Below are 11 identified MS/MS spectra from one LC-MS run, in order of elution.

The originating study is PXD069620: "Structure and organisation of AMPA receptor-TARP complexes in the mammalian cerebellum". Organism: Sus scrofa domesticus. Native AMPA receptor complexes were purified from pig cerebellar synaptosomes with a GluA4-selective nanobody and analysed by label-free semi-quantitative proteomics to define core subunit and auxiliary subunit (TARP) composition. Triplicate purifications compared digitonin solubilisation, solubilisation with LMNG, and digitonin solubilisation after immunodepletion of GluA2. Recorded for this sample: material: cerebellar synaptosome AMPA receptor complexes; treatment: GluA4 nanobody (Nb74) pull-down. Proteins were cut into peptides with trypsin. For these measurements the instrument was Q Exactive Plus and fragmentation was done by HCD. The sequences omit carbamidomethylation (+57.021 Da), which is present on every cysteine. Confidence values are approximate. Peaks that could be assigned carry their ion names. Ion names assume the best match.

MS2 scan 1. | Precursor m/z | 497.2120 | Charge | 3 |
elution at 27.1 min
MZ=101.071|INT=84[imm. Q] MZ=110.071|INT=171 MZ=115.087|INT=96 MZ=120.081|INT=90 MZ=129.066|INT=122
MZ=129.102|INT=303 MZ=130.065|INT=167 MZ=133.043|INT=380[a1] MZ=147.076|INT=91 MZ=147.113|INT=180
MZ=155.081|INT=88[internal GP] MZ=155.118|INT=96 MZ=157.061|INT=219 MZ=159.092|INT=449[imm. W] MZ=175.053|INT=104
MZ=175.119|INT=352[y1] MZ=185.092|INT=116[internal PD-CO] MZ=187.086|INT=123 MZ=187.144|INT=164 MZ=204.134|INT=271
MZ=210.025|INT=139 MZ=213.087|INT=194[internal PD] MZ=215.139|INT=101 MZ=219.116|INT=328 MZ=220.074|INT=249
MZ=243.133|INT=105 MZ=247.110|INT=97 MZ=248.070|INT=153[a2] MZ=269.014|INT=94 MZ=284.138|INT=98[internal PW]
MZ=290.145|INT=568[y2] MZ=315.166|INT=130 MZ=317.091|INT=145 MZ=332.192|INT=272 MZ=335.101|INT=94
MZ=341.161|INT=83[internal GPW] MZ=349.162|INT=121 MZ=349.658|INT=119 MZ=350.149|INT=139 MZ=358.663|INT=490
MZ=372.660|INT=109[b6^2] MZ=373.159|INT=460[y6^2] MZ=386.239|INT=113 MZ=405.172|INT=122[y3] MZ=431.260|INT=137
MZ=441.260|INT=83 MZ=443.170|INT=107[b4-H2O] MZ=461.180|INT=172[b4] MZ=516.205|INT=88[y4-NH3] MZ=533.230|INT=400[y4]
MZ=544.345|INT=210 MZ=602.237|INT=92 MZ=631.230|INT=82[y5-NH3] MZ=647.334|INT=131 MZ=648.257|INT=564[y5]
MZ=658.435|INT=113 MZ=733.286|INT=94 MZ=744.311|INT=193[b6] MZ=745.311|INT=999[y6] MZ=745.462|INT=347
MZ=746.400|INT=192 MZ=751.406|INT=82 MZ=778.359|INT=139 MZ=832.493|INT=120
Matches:
1. CDKGPWPDQDDR as its M+1 isotope (99%)
Mods: only the fixed ones
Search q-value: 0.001
Stretches of unproven order: C1-G4, P5-W6

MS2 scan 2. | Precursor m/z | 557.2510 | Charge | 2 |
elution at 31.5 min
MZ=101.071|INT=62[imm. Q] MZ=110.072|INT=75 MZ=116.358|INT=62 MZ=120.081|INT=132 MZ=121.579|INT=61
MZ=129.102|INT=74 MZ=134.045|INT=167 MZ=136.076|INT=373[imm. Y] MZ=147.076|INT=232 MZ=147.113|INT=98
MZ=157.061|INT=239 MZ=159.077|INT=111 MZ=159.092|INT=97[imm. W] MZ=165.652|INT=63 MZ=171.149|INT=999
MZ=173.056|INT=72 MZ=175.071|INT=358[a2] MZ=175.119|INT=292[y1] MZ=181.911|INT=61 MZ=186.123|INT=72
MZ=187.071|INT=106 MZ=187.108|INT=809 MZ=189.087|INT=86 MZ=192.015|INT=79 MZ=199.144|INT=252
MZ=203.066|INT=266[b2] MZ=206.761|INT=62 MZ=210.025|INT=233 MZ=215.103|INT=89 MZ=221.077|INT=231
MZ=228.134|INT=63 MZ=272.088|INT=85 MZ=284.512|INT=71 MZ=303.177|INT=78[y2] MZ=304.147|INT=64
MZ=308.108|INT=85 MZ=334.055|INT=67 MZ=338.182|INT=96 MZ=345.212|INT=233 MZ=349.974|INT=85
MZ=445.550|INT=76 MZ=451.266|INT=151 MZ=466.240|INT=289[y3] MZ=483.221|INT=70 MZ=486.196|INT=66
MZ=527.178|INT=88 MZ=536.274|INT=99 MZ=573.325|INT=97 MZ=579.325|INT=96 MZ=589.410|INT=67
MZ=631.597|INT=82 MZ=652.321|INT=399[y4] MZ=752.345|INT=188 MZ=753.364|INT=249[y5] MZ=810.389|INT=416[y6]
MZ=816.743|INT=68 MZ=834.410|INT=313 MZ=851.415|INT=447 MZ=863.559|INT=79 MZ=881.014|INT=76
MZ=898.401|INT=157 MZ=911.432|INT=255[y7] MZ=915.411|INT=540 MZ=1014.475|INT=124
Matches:
1. SDTGTWYQR (99%)
Mods: none
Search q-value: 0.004
Stretches of unproven order: S1-D2

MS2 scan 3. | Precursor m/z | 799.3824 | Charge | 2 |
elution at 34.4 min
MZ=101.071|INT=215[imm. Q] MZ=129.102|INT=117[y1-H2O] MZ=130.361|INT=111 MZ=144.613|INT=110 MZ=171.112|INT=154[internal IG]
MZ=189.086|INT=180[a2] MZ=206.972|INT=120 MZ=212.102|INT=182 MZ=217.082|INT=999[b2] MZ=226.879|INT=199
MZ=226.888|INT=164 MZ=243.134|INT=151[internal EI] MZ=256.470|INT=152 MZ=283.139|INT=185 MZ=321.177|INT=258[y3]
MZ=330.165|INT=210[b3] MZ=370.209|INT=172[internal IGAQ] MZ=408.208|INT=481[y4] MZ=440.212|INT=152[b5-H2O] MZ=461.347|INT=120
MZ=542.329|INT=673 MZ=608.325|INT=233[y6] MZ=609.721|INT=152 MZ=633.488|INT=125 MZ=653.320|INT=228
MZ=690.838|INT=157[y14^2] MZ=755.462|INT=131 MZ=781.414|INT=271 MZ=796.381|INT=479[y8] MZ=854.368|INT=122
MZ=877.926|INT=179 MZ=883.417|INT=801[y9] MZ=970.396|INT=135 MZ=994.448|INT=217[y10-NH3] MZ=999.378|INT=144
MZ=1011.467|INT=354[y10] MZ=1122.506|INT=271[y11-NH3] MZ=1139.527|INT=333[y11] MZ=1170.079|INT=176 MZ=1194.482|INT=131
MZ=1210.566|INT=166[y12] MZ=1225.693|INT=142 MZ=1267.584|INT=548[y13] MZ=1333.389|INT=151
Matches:
1. SEIGAQQSGMSLSSSK as its M+1 isotope (99%)
Mods: none
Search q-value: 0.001
Stretches of unproven order: S1-E2, G9-M10, S11-L12, S14-K16

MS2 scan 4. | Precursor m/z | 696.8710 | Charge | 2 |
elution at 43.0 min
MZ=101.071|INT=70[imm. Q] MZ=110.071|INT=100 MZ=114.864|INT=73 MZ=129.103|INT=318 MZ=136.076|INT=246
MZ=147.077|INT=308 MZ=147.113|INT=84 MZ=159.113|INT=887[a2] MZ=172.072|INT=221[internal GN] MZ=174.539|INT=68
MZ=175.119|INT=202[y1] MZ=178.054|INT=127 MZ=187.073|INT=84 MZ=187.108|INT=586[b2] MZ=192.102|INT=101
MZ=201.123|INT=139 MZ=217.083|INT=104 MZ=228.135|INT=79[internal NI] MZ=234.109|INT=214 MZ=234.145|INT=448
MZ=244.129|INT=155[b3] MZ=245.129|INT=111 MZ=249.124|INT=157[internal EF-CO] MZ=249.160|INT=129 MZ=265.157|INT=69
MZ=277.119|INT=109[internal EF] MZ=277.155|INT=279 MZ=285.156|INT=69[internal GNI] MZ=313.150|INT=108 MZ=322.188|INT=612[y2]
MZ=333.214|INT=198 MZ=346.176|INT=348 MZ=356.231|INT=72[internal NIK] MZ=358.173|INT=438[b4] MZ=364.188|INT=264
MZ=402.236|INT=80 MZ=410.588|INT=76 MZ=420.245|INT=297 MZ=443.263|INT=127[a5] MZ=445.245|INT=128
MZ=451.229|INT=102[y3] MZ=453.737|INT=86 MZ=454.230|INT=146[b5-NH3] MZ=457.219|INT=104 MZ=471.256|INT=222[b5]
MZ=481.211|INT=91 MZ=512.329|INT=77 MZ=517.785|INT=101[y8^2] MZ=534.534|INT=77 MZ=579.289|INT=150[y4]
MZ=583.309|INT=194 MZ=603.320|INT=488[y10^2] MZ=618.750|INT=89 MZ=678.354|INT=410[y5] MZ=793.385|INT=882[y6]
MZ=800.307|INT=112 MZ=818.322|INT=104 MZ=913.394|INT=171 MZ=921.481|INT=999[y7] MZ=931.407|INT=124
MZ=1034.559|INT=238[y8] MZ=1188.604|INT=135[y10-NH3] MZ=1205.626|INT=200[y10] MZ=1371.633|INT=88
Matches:
1. SVGNIKDVQEFR as its M+1 isotope (99%)
Mods: none
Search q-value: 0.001
Stretches of unproven order: S1-V2

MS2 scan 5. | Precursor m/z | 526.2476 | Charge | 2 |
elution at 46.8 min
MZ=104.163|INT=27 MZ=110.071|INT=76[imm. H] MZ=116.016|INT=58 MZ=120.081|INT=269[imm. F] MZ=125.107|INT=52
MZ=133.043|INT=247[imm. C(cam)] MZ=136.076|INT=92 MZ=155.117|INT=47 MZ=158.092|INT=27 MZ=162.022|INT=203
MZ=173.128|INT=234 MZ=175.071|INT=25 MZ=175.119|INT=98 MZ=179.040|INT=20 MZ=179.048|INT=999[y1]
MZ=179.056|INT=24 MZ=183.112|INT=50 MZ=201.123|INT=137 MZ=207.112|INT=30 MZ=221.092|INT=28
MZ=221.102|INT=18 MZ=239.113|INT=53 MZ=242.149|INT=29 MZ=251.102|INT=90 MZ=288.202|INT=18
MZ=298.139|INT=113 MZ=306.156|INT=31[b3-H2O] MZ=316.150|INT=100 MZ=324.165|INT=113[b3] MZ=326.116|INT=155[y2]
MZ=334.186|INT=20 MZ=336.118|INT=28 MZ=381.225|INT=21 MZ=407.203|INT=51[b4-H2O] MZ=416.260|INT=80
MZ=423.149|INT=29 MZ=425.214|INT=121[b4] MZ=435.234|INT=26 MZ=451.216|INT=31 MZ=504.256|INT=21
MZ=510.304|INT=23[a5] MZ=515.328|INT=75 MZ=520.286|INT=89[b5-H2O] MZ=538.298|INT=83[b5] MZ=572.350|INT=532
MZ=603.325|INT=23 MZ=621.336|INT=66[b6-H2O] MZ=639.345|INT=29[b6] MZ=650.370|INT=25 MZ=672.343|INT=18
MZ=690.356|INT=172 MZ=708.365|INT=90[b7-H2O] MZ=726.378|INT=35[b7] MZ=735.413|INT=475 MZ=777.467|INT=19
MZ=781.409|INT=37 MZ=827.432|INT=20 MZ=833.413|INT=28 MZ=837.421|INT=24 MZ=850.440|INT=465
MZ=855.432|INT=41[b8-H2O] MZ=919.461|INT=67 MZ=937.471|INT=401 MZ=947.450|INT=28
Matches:
1. SVHTLTSFC (99%)
Mods: only the fixed ones
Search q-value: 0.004
Stretches of unproven order: S1-H3

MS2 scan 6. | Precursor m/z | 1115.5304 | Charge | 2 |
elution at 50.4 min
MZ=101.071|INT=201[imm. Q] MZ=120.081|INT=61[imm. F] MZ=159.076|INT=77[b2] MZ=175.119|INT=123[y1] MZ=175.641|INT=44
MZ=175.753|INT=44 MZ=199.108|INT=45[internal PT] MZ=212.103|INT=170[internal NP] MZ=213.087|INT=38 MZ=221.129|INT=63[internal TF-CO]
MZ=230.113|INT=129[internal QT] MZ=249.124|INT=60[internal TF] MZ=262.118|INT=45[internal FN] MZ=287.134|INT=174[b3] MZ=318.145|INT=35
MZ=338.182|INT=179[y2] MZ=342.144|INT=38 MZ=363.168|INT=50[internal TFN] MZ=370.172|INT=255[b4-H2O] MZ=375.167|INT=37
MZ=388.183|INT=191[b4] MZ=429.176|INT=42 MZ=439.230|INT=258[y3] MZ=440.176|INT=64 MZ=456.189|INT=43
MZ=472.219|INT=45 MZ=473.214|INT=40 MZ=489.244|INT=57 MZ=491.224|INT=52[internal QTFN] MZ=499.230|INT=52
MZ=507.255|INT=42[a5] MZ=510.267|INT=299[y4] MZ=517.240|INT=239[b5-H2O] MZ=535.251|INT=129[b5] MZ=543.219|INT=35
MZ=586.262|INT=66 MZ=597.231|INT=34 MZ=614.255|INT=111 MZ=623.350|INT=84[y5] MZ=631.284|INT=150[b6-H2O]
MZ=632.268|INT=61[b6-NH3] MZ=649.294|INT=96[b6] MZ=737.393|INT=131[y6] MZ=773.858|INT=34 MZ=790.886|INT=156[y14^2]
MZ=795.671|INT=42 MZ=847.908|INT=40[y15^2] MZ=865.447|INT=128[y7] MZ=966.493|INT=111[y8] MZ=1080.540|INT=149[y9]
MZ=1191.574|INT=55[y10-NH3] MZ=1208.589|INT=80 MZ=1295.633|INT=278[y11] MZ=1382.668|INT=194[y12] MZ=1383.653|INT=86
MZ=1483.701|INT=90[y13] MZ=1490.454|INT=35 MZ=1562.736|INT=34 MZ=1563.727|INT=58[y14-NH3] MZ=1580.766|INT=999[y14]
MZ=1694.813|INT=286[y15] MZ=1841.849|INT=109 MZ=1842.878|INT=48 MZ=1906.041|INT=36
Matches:
1. SAQTFNPTSSQNTQNLATYR as its M+1 isotope (99%)
Mods: none
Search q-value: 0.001
Stretches of unproven order: S1-A2, S10-Q11

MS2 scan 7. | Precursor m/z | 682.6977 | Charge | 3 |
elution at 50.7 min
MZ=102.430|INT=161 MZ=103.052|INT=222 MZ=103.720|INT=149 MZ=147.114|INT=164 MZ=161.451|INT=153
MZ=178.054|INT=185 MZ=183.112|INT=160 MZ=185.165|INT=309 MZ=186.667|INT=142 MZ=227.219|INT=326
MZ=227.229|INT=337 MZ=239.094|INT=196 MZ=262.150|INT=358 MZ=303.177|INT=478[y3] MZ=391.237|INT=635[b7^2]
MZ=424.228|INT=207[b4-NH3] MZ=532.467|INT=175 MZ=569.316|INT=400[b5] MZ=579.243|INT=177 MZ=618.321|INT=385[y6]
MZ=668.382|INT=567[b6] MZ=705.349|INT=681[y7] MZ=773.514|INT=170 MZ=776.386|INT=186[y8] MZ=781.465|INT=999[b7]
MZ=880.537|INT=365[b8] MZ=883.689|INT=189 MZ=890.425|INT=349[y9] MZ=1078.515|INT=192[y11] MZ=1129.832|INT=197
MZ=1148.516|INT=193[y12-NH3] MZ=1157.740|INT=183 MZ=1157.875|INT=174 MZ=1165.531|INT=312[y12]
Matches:
1. RQGVQVLVSTSNASSLDGAR as its M+1 isotope (99%)
Mods: none
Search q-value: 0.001
Stretches of unproven order: R1-Q5, T10-S11, S15-D17, G18-R20

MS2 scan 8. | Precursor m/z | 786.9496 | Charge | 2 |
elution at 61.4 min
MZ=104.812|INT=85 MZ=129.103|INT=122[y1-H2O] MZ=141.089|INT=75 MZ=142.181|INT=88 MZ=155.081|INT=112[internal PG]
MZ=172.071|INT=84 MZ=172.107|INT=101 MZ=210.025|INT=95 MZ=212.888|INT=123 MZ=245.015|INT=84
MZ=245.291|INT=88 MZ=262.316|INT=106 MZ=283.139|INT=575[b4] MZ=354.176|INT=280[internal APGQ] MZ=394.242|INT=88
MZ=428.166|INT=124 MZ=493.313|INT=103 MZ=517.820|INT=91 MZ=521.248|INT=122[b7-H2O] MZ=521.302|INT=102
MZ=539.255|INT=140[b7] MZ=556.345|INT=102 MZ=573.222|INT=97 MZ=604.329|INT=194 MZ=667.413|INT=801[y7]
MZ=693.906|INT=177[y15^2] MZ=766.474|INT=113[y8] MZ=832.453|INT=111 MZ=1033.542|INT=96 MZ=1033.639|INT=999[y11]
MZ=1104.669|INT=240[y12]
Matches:
1. GGAPGQAPGIVPGPGLVK as its M+1 isotope (90%)
Mods: none
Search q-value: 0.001
Stretches of unproven order: G1-A3, G5-Q6, P8-I10, P12-K18

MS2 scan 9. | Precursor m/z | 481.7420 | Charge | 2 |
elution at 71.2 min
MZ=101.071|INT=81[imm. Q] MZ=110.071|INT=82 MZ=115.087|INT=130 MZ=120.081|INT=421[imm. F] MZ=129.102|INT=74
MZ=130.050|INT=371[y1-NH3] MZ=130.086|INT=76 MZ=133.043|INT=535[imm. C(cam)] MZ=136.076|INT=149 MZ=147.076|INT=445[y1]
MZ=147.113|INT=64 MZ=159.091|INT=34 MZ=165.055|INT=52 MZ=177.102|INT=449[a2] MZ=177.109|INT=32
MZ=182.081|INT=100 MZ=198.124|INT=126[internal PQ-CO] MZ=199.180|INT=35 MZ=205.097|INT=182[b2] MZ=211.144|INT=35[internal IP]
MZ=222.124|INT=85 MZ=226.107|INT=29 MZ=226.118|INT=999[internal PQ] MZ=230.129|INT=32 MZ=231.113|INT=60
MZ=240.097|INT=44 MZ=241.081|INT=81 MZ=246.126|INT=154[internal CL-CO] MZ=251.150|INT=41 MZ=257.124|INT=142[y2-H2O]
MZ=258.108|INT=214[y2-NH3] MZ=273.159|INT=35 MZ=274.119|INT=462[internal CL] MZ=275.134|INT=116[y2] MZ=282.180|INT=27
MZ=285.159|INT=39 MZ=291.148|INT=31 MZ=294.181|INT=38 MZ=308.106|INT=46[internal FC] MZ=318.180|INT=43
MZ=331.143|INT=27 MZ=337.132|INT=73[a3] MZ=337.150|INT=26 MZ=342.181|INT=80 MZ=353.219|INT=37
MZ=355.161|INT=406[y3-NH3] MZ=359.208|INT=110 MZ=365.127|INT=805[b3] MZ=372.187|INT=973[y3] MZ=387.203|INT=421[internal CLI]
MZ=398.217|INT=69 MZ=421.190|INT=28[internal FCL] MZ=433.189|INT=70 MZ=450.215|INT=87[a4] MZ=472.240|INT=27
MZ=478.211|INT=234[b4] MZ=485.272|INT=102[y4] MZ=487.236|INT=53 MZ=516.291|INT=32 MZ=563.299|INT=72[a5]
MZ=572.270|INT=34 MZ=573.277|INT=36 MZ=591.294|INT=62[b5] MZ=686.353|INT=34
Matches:
1. GFCLIPQQ (99%)
Mods: only the fixed ones
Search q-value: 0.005
Stretches of unproven order: G1-F2

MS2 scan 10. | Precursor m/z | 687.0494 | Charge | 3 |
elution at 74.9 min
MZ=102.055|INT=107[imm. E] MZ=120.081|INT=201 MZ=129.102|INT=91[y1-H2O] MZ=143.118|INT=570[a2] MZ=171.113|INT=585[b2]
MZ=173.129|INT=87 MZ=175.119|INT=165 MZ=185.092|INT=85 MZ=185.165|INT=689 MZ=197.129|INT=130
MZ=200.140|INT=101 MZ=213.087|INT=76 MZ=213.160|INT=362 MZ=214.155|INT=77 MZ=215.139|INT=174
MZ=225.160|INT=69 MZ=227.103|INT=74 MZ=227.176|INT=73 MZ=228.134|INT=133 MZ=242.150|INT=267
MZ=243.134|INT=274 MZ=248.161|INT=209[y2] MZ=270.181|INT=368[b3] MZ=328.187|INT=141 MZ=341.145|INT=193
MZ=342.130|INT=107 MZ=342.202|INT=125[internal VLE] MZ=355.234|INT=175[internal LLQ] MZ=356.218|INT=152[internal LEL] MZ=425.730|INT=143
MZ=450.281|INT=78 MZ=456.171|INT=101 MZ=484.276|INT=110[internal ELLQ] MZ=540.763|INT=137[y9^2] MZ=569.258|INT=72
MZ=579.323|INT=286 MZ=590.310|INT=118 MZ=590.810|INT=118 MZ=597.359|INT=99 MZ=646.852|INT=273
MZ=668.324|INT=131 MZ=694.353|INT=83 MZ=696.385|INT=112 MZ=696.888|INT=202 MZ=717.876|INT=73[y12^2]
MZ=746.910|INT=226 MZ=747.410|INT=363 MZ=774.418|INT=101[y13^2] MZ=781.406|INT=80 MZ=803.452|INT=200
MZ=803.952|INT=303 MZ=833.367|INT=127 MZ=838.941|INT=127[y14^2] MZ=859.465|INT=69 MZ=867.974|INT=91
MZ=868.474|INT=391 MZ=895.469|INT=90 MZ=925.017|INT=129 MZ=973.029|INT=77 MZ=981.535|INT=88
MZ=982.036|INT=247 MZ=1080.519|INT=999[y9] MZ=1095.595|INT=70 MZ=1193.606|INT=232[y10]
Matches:
1. AVVLELLQIPYEKAEDTK (90%)
Mods: none
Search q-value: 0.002
Stretches of unproven order: A1-V2, L7-Q8, P10-D16, T17-K18

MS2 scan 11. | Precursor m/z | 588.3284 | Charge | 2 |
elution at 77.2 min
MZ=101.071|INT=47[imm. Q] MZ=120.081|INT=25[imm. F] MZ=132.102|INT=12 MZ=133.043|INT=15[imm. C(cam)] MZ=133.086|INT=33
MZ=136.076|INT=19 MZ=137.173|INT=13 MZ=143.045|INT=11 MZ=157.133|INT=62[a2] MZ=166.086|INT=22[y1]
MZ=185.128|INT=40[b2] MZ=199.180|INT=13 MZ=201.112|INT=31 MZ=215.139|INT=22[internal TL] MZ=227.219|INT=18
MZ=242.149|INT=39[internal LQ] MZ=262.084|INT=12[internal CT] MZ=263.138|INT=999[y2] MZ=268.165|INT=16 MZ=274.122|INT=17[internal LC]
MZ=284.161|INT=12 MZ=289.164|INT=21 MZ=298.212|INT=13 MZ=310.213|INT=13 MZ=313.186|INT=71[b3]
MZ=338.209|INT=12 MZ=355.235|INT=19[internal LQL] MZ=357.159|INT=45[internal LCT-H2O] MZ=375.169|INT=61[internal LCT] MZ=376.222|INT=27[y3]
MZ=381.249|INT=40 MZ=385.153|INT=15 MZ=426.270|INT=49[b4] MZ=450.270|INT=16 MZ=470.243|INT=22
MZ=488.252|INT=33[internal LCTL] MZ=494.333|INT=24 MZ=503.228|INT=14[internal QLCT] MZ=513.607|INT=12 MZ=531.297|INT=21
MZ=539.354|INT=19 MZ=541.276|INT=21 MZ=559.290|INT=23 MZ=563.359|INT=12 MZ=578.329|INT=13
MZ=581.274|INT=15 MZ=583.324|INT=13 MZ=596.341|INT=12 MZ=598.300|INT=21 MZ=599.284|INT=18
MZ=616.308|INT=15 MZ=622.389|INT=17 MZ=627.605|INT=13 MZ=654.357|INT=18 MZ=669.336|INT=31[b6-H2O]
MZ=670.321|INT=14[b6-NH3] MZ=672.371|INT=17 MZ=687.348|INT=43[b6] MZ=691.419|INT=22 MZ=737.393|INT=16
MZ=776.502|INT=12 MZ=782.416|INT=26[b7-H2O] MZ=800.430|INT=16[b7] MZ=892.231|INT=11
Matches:
1. ALQLCTLLPF (99%)
Mods: only the fixed ones
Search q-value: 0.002
Stretches of unproven order: A1-L2, C5-T6